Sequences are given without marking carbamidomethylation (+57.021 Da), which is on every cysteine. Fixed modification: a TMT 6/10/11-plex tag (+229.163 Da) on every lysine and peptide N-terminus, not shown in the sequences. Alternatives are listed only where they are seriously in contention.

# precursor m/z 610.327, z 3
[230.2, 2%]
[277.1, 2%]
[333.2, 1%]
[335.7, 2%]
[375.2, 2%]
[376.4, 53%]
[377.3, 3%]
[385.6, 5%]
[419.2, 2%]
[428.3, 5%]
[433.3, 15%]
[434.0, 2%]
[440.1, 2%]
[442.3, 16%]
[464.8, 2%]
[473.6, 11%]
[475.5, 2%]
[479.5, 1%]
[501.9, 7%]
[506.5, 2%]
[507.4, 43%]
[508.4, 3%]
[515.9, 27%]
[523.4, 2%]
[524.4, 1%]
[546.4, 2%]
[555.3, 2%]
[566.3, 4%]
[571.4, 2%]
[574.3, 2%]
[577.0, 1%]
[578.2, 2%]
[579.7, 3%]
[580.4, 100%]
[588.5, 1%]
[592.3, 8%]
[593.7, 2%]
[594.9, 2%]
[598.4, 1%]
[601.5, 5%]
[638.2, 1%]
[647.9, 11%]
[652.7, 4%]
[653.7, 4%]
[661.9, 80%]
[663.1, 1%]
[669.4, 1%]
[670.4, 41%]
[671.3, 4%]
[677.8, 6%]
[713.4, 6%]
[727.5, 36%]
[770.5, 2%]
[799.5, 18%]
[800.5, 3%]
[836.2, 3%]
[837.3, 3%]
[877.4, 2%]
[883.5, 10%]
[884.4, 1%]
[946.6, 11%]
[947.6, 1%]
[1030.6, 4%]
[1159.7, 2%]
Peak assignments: y1 = 376.4 | y2 = 507.4 | y3 = 670.4 | y3++ = 335.7 | y4 = 799.5 | y5 = 946.6 | y5++ = 473.6 | b5 = 770.5 | b6 = 883.5 | b6++ = 442.3 | b7 = 1030.6 | b7++ = 515.9 | b8 = 1159.7 | b8++ = 580.4 | b9++ = 661.9 | b10++ = 727.5 | b6-H2O++ = 433.3 | b8-H2O++ = 571.4 | y1 M+1 = 377.3 | y2 M+1 = 508.4 | y3 M+1 = 671.3 | y4 M+1 = 800.5 | b6 M+1 = 884.4 | y5 M+1 = 947.6
Rank 1: HSTQSLFEYMK (99%)
Matched intensity: 81%
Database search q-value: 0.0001
Protein's organism: Homo sapiens
Measured neutral mass: 1827.959 Da
Order not fixed by the main ion series: H1-S5

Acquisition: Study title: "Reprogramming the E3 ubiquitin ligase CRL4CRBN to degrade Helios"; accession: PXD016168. This sample is of Homo sapiens origin. Digest: trypsin. Acquisition: CID on Orbitrap Fusion Lumos. Fragment m/z values are accurate only to about 0.5.